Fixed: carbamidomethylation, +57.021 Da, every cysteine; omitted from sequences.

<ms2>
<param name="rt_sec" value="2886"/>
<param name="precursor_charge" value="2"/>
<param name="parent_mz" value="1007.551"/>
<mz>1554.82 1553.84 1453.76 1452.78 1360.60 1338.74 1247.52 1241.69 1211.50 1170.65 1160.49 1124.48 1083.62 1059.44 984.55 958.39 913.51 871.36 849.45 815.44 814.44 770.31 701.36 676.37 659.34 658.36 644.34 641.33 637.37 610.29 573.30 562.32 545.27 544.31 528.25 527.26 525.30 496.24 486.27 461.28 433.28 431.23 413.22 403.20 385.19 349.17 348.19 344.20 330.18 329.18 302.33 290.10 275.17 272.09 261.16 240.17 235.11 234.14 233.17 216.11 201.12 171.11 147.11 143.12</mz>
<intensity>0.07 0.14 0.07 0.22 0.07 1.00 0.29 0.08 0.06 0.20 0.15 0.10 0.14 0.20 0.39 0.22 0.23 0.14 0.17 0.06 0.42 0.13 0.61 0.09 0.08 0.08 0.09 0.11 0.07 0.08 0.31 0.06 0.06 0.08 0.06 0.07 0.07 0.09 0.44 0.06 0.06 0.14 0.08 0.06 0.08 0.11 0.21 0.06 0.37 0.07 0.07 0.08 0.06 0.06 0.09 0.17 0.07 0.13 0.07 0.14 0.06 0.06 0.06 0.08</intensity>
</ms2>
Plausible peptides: {"LSFLTNPASVAVIGASPNAGK": "99%"}
PTMs: none; Formula: C90H148N24O28; Calculated monoisotopic mass: 2013.0895 Da; Matched intensity: 62%; Cleavages seen: 17 of 20; Precursor neutral mass: 2013.087 Da
Matched peaks: {"y1": 147.11, "b2": 201.12, "internal FL-CO": 233.17, "internal SF": 235.11, "internal FL": 261.16, "y3": 275.17, "internal LTN": 329.18, "b3-H2O": 330.18, "b3": 348.19, "a4": 433.28, "b4": 461.28, "y5": 486.27, "internal PASVAV": 525.30, "b5-H2O": 544.31, "b5": 562.32, "y6": 573.30, "y7": 644.34, "b6-H2O": 658.36, "b6-NH3": 659.34, "b6": 676.37, "y8": 701.36, "y9": 814.44, "y10": 913.51, "y11": 984.55, "y12": 1083.62, "y13": 1170.65, "y14": 1241.69, "y15": 1338.74, "y16": 1452.78, "y17": 1553.84}
Looks chimeric with: GIMTYTNEDVVSSDFLSTTSTCNFDSK (3+, m/z 1007.11): b2 171.11, y2 234.14, y3 349.17, b4 403.20, y4 496.24, y6 770.31, y7 871.36, y8 958.39, y9 1059.44, y10 1160.49, y11 1247.52

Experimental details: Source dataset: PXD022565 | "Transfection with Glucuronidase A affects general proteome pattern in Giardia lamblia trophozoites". The biological source of the sample is Giardia duodenalis assemblage B. Digestion of the proteins employed trypsin. Note that the data were acquired on Q Exactive HF with HCD fragmentation.